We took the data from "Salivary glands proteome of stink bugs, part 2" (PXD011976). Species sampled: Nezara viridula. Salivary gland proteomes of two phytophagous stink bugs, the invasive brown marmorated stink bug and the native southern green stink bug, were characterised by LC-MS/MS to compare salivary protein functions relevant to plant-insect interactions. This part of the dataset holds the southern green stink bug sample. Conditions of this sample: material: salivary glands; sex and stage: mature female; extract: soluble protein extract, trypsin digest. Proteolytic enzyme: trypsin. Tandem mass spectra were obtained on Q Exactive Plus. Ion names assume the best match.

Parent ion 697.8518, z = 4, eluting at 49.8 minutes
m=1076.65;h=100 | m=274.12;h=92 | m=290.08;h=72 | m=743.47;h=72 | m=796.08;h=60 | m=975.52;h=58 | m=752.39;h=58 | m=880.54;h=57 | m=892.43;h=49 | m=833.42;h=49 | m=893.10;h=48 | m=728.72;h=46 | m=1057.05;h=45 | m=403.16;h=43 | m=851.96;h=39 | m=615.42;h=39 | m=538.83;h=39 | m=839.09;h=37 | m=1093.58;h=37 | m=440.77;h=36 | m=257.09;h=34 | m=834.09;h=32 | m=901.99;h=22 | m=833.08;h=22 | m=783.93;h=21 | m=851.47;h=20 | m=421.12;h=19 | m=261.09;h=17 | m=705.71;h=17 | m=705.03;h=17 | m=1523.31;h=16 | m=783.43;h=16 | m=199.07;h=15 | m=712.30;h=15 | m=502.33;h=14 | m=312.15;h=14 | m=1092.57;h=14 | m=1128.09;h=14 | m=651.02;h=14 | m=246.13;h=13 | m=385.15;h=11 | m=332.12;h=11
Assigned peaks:
502.33 → y4
615.42 → y5
743.47 → y6
880.54 → y7
440.77 → y7^2
1076.65 → y9
538.83 → y9^2
851.47 → y14^2
901.99 → y15^2
975.52 → y16^2
1057.05 → y17^2
705.03 → y17^3
1092.57 → y18^2
728.72 → y18^3
1128.09 → y19^2
752.39 → y19^3
796.08 → y20^3
839.09 → y21^3
892.43 → y22^3
274.12 → b2
403.16 → b3
385.15 → b3-H2O
246.13 → a2
261.09 → internal-EM
290.08 → internal-C(cam)E
332.12 → internal-EMA
421.12 → internal-C(cam)EM
851.96 → y14^2 M+1
Putative peptide: IC(cam)EMAAYFTHC(cam)SLQPVHQILTLR
Certainty: 0.99
Mass error: +4.4 ppm
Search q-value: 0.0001
Protein's organism: Nezara viridula
Measured neutral mass: 2787.378 Da
Stretches of unproven order: H10-Q14, P15-V16, L20-R23